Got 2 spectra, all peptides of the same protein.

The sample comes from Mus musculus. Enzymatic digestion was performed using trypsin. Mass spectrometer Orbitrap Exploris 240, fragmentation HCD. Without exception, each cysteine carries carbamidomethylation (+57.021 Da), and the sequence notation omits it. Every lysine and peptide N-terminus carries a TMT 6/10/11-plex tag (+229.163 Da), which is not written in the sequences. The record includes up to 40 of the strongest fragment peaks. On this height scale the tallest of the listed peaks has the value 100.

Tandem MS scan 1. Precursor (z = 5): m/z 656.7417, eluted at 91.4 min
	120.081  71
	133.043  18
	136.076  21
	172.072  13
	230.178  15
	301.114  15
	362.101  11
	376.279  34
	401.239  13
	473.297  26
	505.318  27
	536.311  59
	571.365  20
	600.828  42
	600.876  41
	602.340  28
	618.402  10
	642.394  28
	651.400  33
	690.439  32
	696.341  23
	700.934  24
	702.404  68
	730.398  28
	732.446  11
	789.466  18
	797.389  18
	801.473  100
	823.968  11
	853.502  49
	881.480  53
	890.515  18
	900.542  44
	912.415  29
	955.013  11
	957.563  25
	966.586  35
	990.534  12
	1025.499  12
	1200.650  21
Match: ATAEQLKTVMDDFAQFLDTCCK
Estimated confidence: 0.99
Competing matches: -
Ion assignments: 120.081: imm(F) | 133.043: imm(C(cam)) | 362.101: int(MDD) | 376.279: y1 | 473.297: b3 | 536.311: y2 | 600.876: b7²⁺ | 602.340: b4 | 642.394: b8-H2O²⁺ | 651.400: b8²⁺ | 696.341: y3 | 700.934: b9²⁺ | 702.404: a5 | 730.398: b5 | 797.389: y4 | 823.968: b11²⁺ | 881.480: b12²⁺ | 912.415: y5 | 955.013: b13²⁺ | 990.534: b14²⁺ | 1025.499: y6
Likely co-fragmented peptide: LSFLYLITGNLEK (3+), giving 505.318: y2 | 618.402: y3 | 690.439: b4 | 732.446: y4 | 789.466: y5 | 853.502: b5 | 890.515: y6 | 966.586: b6

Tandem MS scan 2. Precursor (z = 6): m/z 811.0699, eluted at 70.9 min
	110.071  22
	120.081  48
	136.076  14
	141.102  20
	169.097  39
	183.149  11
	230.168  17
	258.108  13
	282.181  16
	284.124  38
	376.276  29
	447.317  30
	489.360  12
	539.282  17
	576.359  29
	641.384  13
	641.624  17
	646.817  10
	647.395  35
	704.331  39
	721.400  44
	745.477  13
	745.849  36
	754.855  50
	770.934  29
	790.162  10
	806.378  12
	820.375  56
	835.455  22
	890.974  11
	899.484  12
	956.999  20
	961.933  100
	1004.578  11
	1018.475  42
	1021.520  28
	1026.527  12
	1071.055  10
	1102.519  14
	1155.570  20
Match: AHCLSEVEHDTMPADLPAIAADFVEDQEVCKNYAEAK
Estimated confidence: 0.99
Competing matches: -
Ion assignments: 110.071: imm(H) | 120.081: imm(F) | 136.076: imm(Y) | 141.102: int(PA-CO) | 169.097: int(PA) | 258.108: int(QE) | 282.181: int(LPA) | 284.124: int(PAD) | 376.276: y1 | 447.317: y2 | 539.282: int(PAIAAD) | 576.359: y3 | 641.384: y7²⁺ | 641.624: b15³⁺ | 646.817: b9²⁺ | 647.395: y4 | 704.331: b10²⁺ | 721.400: y8²⁺ | 745.849: b11-H2O²⁺ | 754.855: b11²⁺ | 770.934: y9²⁺ | 820.375: b12²⁺ | 835.455: y10²⁺ | 890.974: y11-NH3²⁺ | 899.484: y11²⁺ | 956.999: y12²⁺ | 961.933: b15²⁺ | 1018.475: b16²⁺ | 1021.520: y13²⁺ | 1026.527: b7 | 1071.055: y14²⁺ | 1102.519: b18²⁺ | 1155.570: b8

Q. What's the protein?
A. Albumin (Alb, P07724).

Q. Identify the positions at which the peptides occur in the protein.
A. AHCLSEVEHDTMPADLPAIAADFVEDQEVCKNYAEAK (311-347), ATAEQLKTVMDDFAQFLDTCCK (563-584).

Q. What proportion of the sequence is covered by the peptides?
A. 59 of its 608 residues (10%).